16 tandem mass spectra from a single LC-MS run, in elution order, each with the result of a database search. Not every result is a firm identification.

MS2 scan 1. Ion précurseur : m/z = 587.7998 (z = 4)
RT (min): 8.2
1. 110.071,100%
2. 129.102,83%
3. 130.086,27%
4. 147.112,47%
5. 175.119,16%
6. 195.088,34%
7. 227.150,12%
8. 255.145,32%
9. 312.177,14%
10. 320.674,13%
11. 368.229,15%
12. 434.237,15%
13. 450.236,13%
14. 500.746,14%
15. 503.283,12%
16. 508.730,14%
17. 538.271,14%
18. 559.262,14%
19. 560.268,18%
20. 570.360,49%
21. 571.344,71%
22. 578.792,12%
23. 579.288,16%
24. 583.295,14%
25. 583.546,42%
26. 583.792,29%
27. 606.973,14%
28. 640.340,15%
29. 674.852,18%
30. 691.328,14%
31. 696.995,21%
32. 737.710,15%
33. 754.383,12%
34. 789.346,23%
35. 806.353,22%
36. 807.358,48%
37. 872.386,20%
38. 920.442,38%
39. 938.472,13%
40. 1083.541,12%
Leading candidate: no confident match

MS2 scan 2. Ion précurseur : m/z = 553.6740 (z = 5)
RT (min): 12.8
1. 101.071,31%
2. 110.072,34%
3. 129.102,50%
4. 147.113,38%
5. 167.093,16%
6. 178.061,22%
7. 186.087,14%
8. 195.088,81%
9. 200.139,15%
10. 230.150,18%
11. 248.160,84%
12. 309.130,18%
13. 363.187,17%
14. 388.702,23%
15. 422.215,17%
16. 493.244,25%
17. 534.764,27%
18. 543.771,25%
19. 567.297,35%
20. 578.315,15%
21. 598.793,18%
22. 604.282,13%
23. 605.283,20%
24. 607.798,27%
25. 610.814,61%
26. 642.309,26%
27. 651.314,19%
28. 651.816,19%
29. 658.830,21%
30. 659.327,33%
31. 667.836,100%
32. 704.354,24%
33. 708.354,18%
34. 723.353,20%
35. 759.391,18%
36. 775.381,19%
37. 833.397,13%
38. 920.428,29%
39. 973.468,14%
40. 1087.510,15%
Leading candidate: GHNILSHPETQSQNSADRNVSKDTK isolated at M+1 99%
PTMs: none
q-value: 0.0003
Fragment assignments: immonium Q (101.071), immonium H (110.072), y1-H2O (129.102), y1 (147.113), a2 (167.093), b2 (195.088), y2-H2O (230.150), y2 (248.160), b3 (309.130), y3 (363.187), b4 (422.215), b9++ (493.244), b10-H2O++ (534.764), b10++ (543.771), y10++ (567.297), y5 (578.315), b11-H2O++ (598.793), b11++ (607.798), y11++ (610.814), b12-H2O++ (642.309), b12++ (651.314), b12++ M+1 (651.816), y12-H2O++ (658.830), y12-NH3++ (659.327), y12++ (667.836), y13-NH3++ (723.353), b7 (759.391), y14++ (775.381)

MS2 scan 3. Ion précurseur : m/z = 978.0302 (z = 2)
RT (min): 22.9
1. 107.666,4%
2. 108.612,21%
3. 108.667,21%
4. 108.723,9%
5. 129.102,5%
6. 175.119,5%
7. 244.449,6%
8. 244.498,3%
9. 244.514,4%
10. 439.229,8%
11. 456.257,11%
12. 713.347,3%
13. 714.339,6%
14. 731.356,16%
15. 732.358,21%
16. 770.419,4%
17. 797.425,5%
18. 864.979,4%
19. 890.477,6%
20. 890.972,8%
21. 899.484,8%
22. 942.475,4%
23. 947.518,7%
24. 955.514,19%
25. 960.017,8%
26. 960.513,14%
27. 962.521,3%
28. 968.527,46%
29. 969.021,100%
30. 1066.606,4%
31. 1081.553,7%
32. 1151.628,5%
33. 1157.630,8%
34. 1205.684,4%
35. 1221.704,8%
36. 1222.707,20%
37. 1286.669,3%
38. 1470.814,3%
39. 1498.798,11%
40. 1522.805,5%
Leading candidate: TKGQPREPQVYTLPPSR isolated at M+1 90%
PTMs: none
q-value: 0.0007
Fragment assignments: y1 (175.119), y4-NH3 (439.229), y4 (456.257), y13++ (770.419), b7 (797.425), b16++ (890.477), b16++ M+1 (890.972), precursor-H2O++ (968.527), precursor-NH3++ (969.021), y10 (1157.630), y11 (1286.669), a13 (1470.814), b13 (1498.798), y13-NH3 (1522.805)

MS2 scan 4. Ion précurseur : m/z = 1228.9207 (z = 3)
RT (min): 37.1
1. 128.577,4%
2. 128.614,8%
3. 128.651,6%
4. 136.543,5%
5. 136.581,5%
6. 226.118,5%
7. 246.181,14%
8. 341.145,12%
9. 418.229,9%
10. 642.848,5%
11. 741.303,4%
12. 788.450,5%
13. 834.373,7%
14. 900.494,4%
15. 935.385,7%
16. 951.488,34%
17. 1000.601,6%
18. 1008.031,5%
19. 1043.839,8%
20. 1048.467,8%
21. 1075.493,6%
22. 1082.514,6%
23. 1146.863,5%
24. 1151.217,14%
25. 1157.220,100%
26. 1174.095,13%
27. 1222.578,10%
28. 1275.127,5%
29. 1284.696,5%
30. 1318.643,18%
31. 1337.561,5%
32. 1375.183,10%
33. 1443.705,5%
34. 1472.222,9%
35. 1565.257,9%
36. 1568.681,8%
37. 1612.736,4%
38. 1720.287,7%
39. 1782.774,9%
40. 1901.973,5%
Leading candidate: VDPQDGEGHLSSDSSSALPFSQSAPQRDELKGDVK isolated at M+1 90%
PTMs: none
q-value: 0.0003
Fragment assignments: int(PQ) (226.118), y2 (246.181), int(DPQ) (341.145), y4 (418.229), y11++ (642.848), b7 (741.303), y7 (788.450), b9 (935.385), y17++ (951.488), y18++ (1008.031), b10 (1048.467), y33+++ (1157.220), y22++ (1174.095), precursor-H2O+++ (1222.578), y24++ (1275.127), y11 (1284.696), y25++ (1318.643), b13 (1337.561), y26++ (1375.183), y27++ (1443.705), y28++ (1472.222), y30++ (1565.257), b18 (1782.774), y17 (1901.973)

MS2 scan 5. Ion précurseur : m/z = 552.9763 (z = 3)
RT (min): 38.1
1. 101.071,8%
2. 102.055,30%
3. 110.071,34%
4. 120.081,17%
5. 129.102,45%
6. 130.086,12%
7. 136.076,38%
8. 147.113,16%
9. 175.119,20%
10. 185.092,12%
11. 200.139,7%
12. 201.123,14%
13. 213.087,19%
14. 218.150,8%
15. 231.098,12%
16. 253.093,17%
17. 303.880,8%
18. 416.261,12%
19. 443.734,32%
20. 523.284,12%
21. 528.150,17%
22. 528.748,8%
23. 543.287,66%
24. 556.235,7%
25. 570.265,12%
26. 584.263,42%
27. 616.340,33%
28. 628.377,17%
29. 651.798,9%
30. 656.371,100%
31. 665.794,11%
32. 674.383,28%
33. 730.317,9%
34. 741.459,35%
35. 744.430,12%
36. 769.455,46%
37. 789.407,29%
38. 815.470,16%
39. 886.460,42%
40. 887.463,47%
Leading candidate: SRAVELLPDGTANLAK isolated at M+2 90%
PTMs: none
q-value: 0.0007
Fragment assignments: immonium E (102.055), y1-H2O (129.102), y1-NH3 (130.086), y1 (147.113), int(PD-CO) (185.092), y2-H2O (200.139), y2-NH3 (201.123), int(PD) (213.087), y2 (218.150), y9++ (443.734), b5 (543.287), int(PDGTAN) (556.235), a6 (628.377), b6 (656.371), y7 (674.383), a7 (741.459), b7 (769.455), y8 (789.407), y9 (886.460), y9 M+1 (887.463)

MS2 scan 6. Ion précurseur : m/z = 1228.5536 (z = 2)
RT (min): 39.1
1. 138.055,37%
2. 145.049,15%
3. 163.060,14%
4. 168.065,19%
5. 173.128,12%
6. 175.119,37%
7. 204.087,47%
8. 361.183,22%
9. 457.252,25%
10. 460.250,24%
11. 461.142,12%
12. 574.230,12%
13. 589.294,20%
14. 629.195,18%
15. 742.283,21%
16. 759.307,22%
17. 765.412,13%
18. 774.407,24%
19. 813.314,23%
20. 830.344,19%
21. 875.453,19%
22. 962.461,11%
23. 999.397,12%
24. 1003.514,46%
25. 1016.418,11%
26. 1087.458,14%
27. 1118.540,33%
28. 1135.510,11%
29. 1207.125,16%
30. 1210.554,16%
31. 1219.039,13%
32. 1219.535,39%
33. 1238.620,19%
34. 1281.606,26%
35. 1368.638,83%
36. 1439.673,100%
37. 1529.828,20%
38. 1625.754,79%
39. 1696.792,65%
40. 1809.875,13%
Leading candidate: GQC[Carbamidomethyl]GENLAWASYDQTGKEVADR isolated at M+1 99%
PTMs: carbamidomethylation on C3
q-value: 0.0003
Fragment assignments: y1 (175.119), y3 (361.183), y4 (460.250), int(C[Carbamidomethyl]GEN) (461.142), y5 (589.294), b6-NH3 (629.195), b7-NH3 (742.283), b7 (759.307), y7 (774.407), b8-NH3 (813.314), b8 (830.344), y8 (875.453), y17++ (962.461), b9-NH3 (999.397), y9 (1003.514), b9 (1016.418), b10 (1087.458), y10 (1118.540), y20++ (1135.510), precursor-H2O++ (1219.039), precursor-NH3++ (1219.535), y11 (1281.606), y12 (1368.638), y13 (1439.673), y14 (1625.754), y15 (1696.792), y16 (1809.875)

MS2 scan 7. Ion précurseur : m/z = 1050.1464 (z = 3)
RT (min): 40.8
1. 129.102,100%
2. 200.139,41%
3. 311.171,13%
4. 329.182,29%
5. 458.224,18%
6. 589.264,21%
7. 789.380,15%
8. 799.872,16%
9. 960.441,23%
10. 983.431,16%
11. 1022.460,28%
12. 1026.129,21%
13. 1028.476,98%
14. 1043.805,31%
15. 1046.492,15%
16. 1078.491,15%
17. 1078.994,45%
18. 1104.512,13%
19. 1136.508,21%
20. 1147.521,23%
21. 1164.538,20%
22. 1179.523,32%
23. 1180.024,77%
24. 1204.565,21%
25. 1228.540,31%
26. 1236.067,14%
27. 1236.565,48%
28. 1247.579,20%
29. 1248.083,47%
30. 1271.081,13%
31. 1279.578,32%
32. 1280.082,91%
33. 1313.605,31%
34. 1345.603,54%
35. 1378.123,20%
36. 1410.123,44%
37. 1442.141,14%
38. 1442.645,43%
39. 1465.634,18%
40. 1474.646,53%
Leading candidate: AKEEMSLSDLNSQ[Deamidated]DRVDHEEWEM[Oxidation]VPR isolated at M+1 30%; or AKEEMSLSDLN[Deamidated]SQDRVDHEEWEM[Oxidation]VPR isolated at M+1 30%; or AKEEMSLSDLNSQDRVDHEEWEM[Oxidation]VPR isolated at M+2 20%; or something else 20%
The extra dalton could be deamidation or an isotope peak.
Fragment assignments (first sequence): b2 (200.139), b3-H2O (311.171), b3 (329.182), b4 (458.224), b5 (589.264), b7 (789.380), y12++ (799.872), b17++ (960.441), y24+++ (983.431), y16++ (1022.460), y25+++ (1026.129), precursor-CH4SO+++ (1028.476), precursor-H2O+++ (1043.805), y17++ (1078.994), y18-CH4SO++ (1104.512), y18++ (1136.508), y19++ (1180.024), y20-CH4SO++ (1204.565), y9 (1228.540), y20++ (1236.565), y21-CH4SO++ (1248.083), y21-H2O++ (1271.081), y10-CH4SO (1279.578), y21++ (1280.082), y22-CH4SO++ (1313.605), y22++ (1345.603), y23-CH4SO++ (1378.123), y23++ (1410.123), y11 (1442.645), y24-H2O++ (1465.634), y24++ (1474.646)

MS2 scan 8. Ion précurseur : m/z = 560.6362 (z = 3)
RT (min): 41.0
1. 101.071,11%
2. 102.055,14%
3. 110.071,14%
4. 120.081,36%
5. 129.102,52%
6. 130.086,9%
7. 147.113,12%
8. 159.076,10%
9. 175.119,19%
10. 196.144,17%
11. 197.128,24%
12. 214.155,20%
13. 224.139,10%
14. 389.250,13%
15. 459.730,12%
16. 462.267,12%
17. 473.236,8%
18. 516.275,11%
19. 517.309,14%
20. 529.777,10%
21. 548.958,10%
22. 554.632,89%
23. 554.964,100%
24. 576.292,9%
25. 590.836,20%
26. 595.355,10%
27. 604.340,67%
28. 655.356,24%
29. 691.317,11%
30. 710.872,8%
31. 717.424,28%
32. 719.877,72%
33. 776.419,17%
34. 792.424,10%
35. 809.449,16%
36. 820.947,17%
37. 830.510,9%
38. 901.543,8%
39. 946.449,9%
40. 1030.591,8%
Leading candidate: QLEEKEALISQLTR with a sodium ion in place of a proton (+21.982 Da); the site is not settled 90%
Fragment assignments: a1 (101.071), immonium E (102.055), y1 (175.119), a2 (214.155), b2-H2O (224.139), y3 (389.250), b8-H2O++ (473.236), y4 (517.309), b9-H2O++ (529.777), precursor-H2O+++ (554.632), precursor-NH3+++ (554.964), y10++ (590.836), y5 (604.340), y11++ (655.356), y12-H2O++ (710.872), y6 (717.424), y12++ (719.877), y13++ (776.419), y7 (830.510), y8 (901.543), b8-NH3 (946.449)

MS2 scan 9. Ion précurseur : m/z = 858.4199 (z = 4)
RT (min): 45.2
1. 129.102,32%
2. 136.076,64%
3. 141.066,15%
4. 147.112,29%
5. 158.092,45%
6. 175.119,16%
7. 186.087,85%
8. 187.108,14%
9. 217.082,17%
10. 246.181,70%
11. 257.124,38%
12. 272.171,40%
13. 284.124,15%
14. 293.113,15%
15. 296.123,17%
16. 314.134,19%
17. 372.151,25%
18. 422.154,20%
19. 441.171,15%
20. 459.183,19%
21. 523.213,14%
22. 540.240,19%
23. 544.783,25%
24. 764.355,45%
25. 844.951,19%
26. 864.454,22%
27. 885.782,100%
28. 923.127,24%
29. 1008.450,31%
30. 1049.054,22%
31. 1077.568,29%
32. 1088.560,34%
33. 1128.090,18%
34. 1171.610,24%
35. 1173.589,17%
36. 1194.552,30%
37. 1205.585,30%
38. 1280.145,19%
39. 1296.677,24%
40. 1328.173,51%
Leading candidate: NAADSVSEPSESTGPIIVKDDVEPPRVM[Oxidation]MDVK isolated at M+2 50%; or NAADSVSEPSESTGPIIVKDDVEPPRVMM[Oxidation]DVK isolated at M+2 35%; or something else 15%
The peaks do not settle the modification site.
Fragment assignments (first sequence): y1-H2O (129.102), y1 (147.112), a2 (158.092), b2 (186.087), int(SV) (187.108), int(SE) (217.082), y2 (246.181), b3 (257.124), int(SEP-H2O) (296.123), int(SEP) (314.134), b4 (372.151), b5-H2O (441.171), b5 (459.183), b6-H2O (540.240), y9++ (544.783), y24+++ (885.782), y18++ (1049.054), y19++ (1077.568), y9 (1088.560), y20++ (1128.090), y21++ (1171.610), y24++ (1328.173)

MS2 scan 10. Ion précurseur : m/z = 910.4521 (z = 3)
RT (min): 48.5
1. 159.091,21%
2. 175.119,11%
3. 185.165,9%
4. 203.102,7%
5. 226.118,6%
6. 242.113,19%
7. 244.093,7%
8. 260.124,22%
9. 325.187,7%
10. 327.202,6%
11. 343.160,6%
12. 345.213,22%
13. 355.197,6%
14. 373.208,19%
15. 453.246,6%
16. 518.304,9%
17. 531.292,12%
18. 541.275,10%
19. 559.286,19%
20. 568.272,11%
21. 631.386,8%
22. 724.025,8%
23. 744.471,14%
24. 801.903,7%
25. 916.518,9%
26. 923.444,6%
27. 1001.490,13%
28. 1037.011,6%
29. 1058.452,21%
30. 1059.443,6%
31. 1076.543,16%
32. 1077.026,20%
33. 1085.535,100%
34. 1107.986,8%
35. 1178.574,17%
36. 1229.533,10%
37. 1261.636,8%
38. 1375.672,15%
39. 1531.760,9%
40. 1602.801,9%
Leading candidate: TTGLWPAGVQDAGVNGQC[Carbamidomethyl]GDILTNKR isolated at M+1 99%
PTMs: carbamidomethylation on C18
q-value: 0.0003
Fragment assignments: immonium W (159.091), y1 (175.119), b2 (203.102), int(PAG) (226.118), b3-H2O (242.113), int(QD) (244.093), b3 (260.124), int(PAGV) (325.187), int(VQD) (343.160), a4 (345.213), b4-H2O (355.197), b4 (373.208), int(PAGVQ) (453.246), y4 (518.304), a5 (531.292), b5-H2O (541.275), b5 (559.286), int(PAGVQD) (568.272), y5 (631.386), y6 (744.471), y15++ (801.903), y8 (916.518), y17++ (923.444), y19++ (1001.490), y20++ (1037.011), y9 (1076.543), y21-NH3++ (1077.026), y21++ (1085.535), y22++ (1178.574), y11 (1261.636), y12 (1375.672), y14 (1531.760), y15 (1602.801)

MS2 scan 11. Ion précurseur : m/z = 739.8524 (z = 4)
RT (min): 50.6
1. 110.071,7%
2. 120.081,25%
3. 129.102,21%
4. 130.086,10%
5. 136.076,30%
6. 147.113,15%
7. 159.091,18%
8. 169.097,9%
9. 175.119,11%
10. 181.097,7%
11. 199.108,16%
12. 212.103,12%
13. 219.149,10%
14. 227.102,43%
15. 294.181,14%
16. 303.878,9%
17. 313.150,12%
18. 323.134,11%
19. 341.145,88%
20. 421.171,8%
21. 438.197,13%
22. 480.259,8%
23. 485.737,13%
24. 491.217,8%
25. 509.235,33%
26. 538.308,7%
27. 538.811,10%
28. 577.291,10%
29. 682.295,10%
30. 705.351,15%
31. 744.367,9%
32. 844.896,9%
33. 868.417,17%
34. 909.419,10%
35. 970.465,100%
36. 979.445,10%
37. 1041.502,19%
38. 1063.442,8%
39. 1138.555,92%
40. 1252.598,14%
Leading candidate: KPLDYVQDHSSGVFN[Deamidated]EASLYQSSIDR 40%; or KPLDYVQ[Deamidated]DHSSGVFNEASLYQSSIDR 15%; or something else 45%
The peaks do not settle the modification site.
Fragment assignments (first sequence): immonium H (110.071), immonium F (120.081), immonium Y (136.076), y1 (175.119), y5 (577.291), y6 (705.351), b15++ (844.896), y7 (868.417), b16++ (909.419), b18-H2O++ (979.445), b11-H2O (1252.598)

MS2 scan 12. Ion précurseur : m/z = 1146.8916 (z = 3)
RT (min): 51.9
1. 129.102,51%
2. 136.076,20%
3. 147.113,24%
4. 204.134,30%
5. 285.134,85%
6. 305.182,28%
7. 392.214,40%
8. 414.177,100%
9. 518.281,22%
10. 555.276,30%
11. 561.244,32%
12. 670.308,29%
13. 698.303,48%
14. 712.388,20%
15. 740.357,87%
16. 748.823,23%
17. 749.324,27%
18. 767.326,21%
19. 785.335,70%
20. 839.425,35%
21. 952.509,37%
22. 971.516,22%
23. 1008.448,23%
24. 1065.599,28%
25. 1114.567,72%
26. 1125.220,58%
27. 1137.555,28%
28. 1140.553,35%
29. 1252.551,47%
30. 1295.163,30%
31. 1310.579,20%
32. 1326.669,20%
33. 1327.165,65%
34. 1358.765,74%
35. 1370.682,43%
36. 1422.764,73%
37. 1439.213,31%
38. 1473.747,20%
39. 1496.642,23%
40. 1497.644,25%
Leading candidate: FHEFHSPALEDADFENKPM[Oxidation]ILLVGQYSTGK isolated at M+2 80%; or FHEFHSPALEDADFEN[Deamidated]KPM[Oxidation]ILLVGQYSTGK isolated at M+1 15%; or FHEFHSPALEDADFENKP[Oxidation]MILLVGQYSTGK isolated at M+2 5%
Fragment assignments (first sequence): y1-H2O (129.102), immonium Y (136.076), y1 (147.113), y2 (204.134), b2 (285.134), y3 (305.182), y4 (392.214), b3 (414.177), y5 (555.276), b4 (561.244), a5 (670.308), b5 (698.303), y7 (740.357), b13++ (748.823), b13++ M+1 (749.324), b6-H2O (767.326), b6 (785.335), y8 (839.425), y9 (952.509), y10 (1065.599), precursor-NH3+++ (1140.553), b11 (1310.579), y24++ (1326.669), y24++ M+1 (1327.165), y13-CH4SO (1358.765), y13 (1422.764), b13 (1496.642), b13 M+1 (1497.644)

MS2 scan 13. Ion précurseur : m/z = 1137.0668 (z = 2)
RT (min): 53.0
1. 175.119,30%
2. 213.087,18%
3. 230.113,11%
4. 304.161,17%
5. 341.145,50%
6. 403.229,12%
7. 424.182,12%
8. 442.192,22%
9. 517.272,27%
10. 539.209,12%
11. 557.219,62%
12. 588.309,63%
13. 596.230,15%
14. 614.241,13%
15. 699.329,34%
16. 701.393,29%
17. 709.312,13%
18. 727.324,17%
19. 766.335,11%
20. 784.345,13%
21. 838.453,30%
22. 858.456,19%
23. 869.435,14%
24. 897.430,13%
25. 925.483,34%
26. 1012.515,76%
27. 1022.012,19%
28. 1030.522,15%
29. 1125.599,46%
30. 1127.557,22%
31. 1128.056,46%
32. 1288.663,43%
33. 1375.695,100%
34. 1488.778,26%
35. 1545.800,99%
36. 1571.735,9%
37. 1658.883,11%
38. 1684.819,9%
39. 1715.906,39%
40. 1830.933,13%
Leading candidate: DPQGARGPEGSLLPSPPPSQER isolated at M+1 35%; or something else 65%
Fragment assignments: y1 (175.119), b2 (213.087), y2 (304.161), b3 (341.145), int(PSQE) (442.192), y20-NH3++ (1022.012), y20++ (1030.522), precursor-H2O++ (1127.557), precursor-NH3++ (1128.056), b14 (1375.695)

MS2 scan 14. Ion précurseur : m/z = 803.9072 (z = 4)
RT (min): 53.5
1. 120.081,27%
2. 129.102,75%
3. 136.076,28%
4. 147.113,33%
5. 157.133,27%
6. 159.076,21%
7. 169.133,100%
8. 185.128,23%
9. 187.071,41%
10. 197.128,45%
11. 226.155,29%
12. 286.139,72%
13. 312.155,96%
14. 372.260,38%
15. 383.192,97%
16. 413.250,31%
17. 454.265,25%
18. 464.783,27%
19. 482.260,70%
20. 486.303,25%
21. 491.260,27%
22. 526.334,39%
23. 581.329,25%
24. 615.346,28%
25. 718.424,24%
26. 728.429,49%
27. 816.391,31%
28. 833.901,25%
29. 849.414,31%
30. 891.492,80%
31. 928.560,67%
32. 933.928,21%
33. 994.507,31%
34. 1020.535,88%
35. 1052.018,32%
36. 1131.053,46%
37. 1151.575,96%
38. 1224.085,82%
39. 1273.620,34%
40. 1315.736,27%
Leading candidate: LAPVDAVVGESADFEC[Carbamidomethyl]HVTGTQPIKVSWAK isolated at M+1 90%
PTMs: carbamidomethylation on C16
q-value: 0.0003
Fragment assignments: immonium F (120.081), y1-H2O (129.102), y1 (147.113), a2 (157.133), b2 (185.128), int(VDA) (286.139), int(PVD) (312.155), int(APVD) (383.192), y8++ (464.783), int(PVDAV) (482.260), y4 (491.260), int(PVDAVV) (581.329), y6 (718.424), y22+++ (816.391), y23+++ (849.414), y8 (928.560), y17++ (994.507), b11-H2O (1020.535), y18++ (1052.018), y20++ (1131.053), y22++ (1224.085), y23++ (1273.620), y12 (1315.736)

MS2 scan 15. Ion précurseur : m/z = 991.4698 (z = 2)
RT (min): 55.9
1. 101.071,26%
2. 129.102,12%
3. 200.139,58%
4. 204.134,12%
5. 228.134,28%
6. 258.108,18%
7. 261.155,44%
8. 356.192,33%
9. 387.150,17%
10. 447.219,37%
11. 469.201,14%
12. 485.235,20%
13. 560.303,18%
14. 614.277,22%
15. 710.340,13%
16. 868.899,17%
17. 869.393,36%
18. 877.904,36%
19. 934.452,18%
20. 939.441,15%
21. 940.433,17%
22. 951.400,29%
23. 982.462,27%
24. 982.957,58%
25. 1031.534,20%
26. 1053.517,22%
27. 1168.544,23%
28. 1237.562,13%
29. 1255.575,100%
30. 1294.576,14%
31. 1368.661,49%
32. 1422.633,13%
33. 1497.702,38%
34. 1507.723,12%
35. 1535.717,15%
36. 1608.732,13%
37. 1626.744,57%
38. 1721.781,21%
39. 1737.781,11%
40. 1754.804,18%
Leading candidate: NLQEEISDLTEQLGEGGK with a sodium ion in place of a proton (+21.982 Da); the site is not settled 90%
Fragment assignments: immonium Q (101.071), y1-H2O (129.102), a2 (200.139), y2 (204.134), b2 (228.134), int(QE) (258.108), y3 (261.155), b3 (356.192), int(QEE) (387.150), y5 (447.219), b4 (485.235), y6 (560.303), b5 (614.277), b6-NH3 (710.340), y16-H2O++ (868.899), y16-NH3++ (869.393), y16++ (877.904), y17++ (934.452), b8 (951.400), precursor-H2O++ (982.462), precursor-NH3++ (982.957), y10 (1031.534), y11 (1168.544), y12-H2O (1237.562), y12 (1255.575), b11 (1294.576), y13 (1368.661), b12 (1422.633), y14 (1497.702), a13 (1507.723), b13 (1535.717), y15-H2O (1608.732), y15 (1626.744), b15 (1721.781), y16-NH3 (1737.781), y16 (1754.804)

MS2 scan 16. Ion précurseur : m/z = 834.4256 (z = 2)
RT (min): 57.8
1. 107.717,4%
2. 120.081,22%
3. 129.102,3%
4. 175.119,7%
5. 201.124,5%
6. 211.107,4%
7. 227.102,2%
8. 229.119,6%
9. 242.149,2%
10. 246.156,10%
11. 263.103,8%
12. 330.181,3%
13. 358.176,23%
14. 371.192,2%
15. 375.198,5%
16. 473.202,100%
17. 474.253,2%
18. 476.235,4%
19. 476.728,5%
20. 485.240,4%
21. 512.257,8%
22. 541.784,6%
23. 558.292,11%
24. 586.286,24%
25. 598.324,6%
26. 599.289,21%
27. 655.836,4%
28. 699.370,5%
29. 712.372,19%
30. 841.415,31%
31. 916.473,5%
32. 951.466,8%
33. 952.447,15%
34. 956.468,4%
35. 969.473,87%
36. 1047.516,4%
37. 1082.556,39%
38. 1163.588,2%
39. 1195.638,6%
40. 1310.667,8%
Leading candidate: LN[Ammonia-loss]FDLIQELSHEAR 70%; or something else 30%
Fragment assignments: immonium F (120.081), y1 (175.119), int(LS) (201.124), b2 (211.107), int(DL) (229.119), int(IQ) (242.149), y2 (246.156), int(FD) (263.103), a3 (330.181), b3 (358.176), int(IQE) (371.192), y3 (375.198), b4 (473.202), y8-H2O++ (476.235), y8-NH3++ (476.728), y8++ (485.240), y4 (512.257), y9++ (541.784), a5 (558.292), b5 (586.286), y10++ (598.324), y5 (599.289), y11++ (655.836), b6 (699.370), y6 (712.372), y7 (841.415), y8-H2O (951.466), y8-NH3 (952.447), b8 (956.468), y8 (969.473), y9 (1082.556), y10 (1195.638), y11 (1310.667)

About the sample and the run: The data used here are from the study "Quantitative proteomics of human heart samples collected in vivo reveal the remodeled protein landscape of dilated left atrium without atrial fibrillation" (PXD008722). Taxonomy: Homo sapiens. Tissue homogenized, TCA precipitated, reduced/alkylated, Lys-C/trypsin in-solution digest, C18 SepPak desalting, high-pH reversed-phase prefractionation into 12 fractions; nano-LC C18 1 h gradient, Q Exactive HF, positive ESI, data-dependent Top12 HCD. Conditions of this sample: material: right atrium biopsy; clinical group: mitral valve regurgitation; fraction: 1. The peptides result from digestion with trypsin. Precursor fragmentation: HCD.